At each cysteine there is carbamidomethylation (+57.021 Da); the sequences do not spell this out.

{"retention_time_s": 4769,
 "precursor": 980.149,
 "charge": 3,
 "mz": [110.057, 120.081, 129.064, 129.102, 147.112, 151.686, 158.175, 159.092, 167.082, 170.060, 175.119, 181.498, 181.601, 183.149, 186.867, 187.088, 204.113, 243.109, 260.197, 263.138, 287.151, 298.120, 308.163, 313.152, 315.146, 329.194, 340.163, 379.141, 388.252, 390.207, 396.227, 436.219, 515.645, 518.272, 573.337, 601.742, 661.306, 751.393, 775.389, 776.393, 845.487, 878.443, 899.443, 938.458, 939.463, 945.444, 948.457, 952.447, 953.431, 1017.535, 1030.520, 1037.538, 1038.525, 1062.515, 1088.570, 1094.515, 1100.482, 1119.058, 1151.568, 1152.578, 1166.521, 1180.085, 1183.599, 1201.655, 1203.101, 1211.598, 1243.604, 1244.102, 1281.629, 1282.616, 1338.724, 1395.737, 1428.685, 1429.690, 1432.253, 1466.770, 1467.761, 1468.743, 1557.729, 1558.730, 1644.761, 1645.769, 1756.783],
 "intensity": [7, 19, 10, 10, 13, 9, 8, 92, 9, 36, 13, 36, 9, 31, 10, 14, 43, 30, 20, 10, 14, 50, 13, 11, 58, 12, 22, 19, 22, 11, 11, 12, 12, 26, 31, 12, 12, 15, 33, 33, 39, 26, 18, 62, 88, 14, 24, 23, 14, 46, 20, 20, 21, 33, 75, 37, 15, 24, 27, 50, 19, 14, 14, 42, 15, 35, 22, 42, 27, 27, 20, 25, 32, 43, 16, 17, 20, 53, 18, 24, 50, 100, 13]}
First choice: GANPLGGALGNAM(ox)GAGM(ox)AGHLAGDTLLGAGASR 0.90
Mods: oxidation on M13 and oxidation on M17; Chemical formula: C120H200N40O42S2; Cleavages seen: 15 of 32; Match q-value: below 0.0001; Precursor neutral mass: 2937.425 Da; Order taken from the database: G1-A2, G6-L9, G10-M17, G23-D24, T25-L27, G28-A29, G30-S32
Annotated peaks: 129.064: b2; 175.119: y1; 243.109: b3; 340.163: b4; 390.207: y4; 396.227: int ANPL; 436.219: b5-NH3; 518.272: y6; 845.487: y9; 899.443: y30³⁺; 952.447: b22-H2O²⁺; 1017.535: y11; 1062.515: y24-CH4SO²⁺; 1088.570: y12; 1094.515: y24²⁺; 1201.655: y13; 1211.598: y28-CH4SO²⁺; 1243.604: y28²⁺; 1244.102: y28²⁺ M+1; 1338.724: y14; 1395.737: y15; 1466.770: y16; 1467.761: y16 M+1

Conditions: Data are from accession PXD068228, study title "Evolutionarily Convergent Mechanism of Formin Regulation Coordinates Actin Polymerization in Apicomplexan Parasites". The sample comes from Toxoplasma gondii ME49. Experimental condition: strain: ME49; extract: in-gel tryptic digest. Cleaved with trypsin. Recorded on Orbitrap Eclipse.